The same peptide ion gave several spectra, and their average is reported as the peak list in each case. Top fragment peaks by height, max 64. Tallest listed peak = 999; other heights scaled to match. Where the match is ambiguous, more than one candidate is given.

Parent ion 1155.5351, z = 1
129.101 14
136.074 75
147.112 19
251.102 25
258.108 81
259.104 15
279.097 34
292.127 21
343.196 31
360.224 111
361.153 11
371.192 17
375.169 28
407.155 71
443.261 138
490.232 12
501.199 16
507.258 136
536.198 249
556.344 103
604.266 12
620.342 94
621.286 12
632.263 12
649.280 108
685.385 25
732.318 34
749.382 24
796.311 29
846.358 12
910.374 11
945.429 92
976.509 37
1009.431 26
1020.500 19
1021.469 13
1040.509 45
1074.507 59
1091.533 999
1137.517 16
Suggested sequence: DYQELM(ox)NVK - 0.99
PTMs: oxidation on M6 | Intensity explained: 90% | Bond coverage: 7 of 8 | Order not shown by the fragments: N7-V8
Labelled peaks:
129.101 y1-H2O
136.074 imm(Y)
147.112 y1
251.102 a2
279.097 b2
360.224 y3
361.153 int(M(ox)NV)
371.192 int(QEL)
375.169 int(LM(ox)N)
407.155 b3
443.261 y4-CH4SO
490.232 y4-NH3
507.258 y4
536.198 b4
556.344 y5-CH4SO
620.342 y5
621.286 a5
649.280 b5
685.385 y6-CH4SO
732.318 b6-CH4SO
749.382 y6
796.311 b6
846.358 b7-CH4SO
945.429 b8-CH4SO
976.509 y8-CH4SO
1009.431 b8
1040.509 y8
1091.533 precursor-CH4SO
1137.517 precursor-H2O

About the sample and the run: The biological material was derived from Homo sapiens. Dissociation method: HCD.